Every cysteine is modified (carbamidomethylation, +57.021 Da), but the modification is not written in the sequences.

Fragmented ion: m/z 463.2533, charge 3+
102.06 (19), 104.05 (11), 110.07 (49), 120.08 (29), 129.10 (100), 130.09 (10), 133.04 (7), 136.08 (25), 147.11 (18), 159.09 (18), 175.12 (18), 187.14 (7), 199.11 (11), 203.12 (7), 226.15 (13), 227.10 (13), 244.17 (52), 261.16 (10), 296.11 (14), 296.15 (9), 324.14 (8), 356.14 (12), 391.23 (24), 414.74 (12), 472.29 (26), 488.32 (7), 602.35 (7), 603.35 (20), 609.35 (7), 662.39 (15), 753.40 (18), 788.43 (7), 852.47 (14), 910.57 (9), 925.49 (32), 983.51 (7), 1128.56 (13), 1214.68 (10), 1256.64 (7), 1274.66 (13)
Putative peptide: IKPEEEGTIFPK 90%
Molecular formula: C64H102N14O20
Precursor mass error: -1.0 ppm
Protein match: Thioredoxin domain-containing protein (NEMVEDRAFT_v1g234225, A7RMT9)
Precursor neutral mass: 1386.738 Da
Peptide ends: one end was not made by the enzyme
Order not shown by the fragments: K2-E6, G7-I9
Annotation: Imm-E at 102.06 | Imm-F at 120.08 | y1-H2O at 129.10 | y1-NH3 at 130.09 | y1 at 147.11 | y2-H2O at 226.15 | y2 at 244.17 | internal PEE at 356.14 | y3 at 391.23 | y6 at 662.39 | y10-H2O at 1128.56 | y11-H2O at 1256.64 | y11 at 1274.66

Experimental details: The sample was prepared from Nematostella vectensis. Proteolytic enzyme: trypsin. Run on Q Exactive. Where isotope peaks gave a fragment's charge, it was converted to its singly charged m/z.